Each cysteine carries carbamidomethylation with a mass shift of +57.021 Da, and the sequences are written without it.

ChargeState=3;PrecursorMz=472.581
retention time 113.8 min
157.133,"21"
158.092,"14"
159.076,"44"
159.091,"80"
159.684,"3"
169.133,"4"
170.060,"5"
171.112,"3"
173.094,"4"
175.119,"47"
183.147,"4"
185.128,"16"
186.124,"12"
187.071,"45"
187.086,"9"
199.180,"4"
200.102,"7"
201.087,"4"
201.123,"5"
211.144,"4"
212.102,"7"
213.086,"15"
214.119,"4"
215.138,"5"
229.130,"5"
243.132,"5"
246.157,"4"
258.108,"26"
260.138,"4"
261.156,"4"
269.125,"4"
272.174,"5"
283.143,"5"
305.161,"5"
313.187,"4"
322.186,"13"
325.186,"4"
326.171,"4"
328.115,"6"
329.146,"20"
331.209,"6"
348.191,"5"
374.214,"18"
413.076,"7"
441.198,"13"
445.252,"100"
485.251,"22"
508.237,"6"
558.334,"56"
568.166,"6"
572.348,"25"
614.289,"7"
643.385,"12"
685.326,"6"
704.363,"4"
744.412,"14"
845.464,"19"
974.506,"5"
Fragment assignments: 445.252 = y4 | 159.091 = imm(W) | 558.334 = y5 | 175.119 = y1 | 187.071 = b2 | 159.076 = a2 | 258.108 = b3 | 329.146 = b4 | 845.464 = y7 | 374.214 = y3 | 744.412 = y6 | 158.092 = y1-NH3 | 200.102 = AQ internal | 974.506 = y8 | 229.130 = y2-NH3 | 243.132 = LE internal | 215.138 = LE-CO internal | 246.157 = y2 | 313.187 = IAQ internal | 214.119 = AAA internal
Best hit: DAAALETWIAQAR
Confidence in the match: 0.99
Molecular formula: C62H98N18O20
Monoisotopic mass: 1414.7205 Da
Backbone bonds with an ion: 11 of 12
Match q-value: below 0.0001
Species: Ruegeria pomeroyi
Order not shown by the fragments: D1-A2
Apparently also in the isolation window: LAYVPNIAGALVGR/3 at m/z 471.95, with 185.128 = b2 | 331.209 = y3 | 348.191 = b3 | 572.348 = y6 | 643.385 = y7

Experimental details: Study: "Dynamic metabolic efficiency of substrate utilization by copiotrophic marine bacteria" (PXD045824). Organisms in this study: Alteromonas macleodii and Ruegeria pomeroyi DSS-3. The sample: strain: DSS-3; material: cells; medium: acetate. Proteolysis: trypsin. The mass spectrometer was Orbitrap Fusion.